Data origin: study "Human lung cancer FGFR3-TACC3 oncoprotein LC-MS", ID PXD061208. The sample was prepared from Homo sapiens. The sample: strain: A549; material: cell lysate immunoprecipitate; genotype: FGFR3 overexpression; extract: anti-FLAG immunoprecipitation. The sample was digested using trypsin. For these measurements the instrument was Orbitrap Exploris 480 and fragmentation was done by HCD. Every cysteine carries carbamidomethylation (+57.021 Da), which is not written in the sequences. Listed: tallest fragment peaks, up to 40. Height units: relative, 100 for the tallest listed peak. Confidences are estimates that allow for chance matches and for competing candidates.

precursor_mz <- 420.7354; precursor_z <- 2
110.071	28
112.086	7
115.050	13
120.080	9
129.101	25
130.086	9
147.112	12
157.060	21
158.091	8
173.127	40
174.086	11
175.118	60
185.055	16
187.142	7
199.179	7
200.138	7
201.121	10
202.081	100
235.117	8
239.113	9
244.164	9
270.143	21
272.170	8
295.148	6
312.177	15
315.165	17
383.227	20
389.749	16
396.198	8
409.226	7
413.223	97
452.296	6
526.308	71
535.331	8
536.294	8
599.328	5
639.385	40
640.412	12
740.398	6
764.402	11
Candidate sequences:
1. SNLITHR - confident
Monoisotopic mass: 839.4613 Da
Error: -6.1 ppm
Explained intensity: 62%
Protein match: DNA-binding protein REPIN1 (REPIN1, Q9BWE0)
Protein's organism: Homo sapiens
Precursor neutral mass: 839.456 Da
Order not fixed by the main ion series: S1-N2
Ion assignments: [(110.071, "Imm-H"), (112.086, "Imm-R-NH3"), (158.091, "y1-NH3"), (174.086, "a2"), (175.118, "y1"), (185.055, "b2-NH3"), (202.081, "b2"), (239.113, "internal TH"), (295.148, "y2-NH3"), (312.177, "y2"), (315.165, "b3"), (396.198, "y3-NH3"), (413.223, "y3"), (526.308, "y4"), (639.385, "y5")]